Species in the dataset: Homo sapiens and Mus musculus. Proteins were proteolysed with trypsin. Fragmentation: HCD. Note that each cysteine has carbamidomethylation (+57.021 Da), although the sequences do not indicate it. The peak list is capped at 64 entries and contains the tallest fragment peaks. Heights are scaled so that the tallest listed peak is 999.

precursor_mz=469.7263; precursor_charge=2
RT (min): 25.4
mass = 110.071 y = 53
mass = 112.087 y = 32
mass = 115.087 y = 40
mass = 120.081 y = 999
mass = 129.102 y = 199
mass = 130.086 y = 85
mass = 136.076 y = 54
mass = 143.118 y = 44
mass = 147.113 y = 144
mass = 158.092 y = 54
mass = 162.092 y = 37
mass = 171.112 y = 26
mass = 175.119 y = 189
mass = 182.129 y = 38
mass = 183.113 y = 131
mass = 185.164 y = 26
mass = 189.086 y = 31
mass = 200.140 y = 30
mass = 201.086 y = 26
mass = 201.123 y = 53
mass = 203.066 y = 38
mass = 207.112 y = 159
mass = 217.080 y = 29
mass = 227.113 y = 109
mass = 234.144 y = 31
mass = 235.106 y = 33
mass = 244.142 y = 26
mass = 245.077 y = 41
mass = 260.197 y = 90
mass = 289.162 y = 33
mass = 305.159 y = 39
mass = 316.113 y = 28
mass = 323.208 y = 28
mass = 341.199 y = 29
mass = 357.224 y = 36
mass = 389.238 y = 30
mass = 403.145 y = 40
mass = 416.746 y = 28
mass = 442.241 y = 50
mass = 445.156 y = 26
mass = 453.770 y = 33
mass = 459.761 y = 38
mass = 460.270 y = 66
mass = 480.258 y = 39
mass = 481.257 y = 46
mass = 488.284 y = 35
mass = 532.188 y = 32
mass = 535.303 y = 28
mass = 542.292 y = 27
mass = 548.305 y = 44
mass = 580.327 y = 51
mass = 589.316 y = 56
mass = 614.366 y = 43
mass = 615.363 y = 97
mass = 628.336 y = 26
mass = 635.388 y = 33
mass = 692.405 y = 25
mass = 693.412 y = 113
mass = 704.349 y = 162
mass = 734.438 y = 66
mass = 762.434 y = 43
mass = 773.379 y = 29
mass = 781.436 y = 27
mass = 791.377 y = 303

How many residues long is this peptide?
Residues: 8.

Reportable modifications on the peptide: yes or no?
No, none.

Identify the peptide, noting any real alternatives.
FSDEAELK (prob. 0.99)

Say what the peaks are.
{"F immonium": 120.081, "y1-H2O": 129.102, "y1-NH3": 130.086, "y1": 147.113, "internal EA": 201.086, "internal SD": 203.066, "a2": 207.112, "internal DE-CO": 217.080, "b2": 235.106, "internal DE": 245.077, "y2": 260.197, "internal DEA": 316.113, "y3": 389.238, "internal SDEA": 403.145, "internal DEAE": 445.156, "y4": 460.270, "y5": 589.316, "y6": 704.349, "y7": 791.377}

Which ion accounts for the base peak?
The ion F immonium gives the peak at m/z 120.081; it corresponds to the immonium ion of phenylalanine.

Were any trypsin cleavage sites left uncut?
Zero missed sites.

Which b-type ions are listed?
b2.

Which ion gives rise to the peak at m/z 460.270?
m/z 460.270 represents y4, namely the last 4 residues (AELK), charge 1+.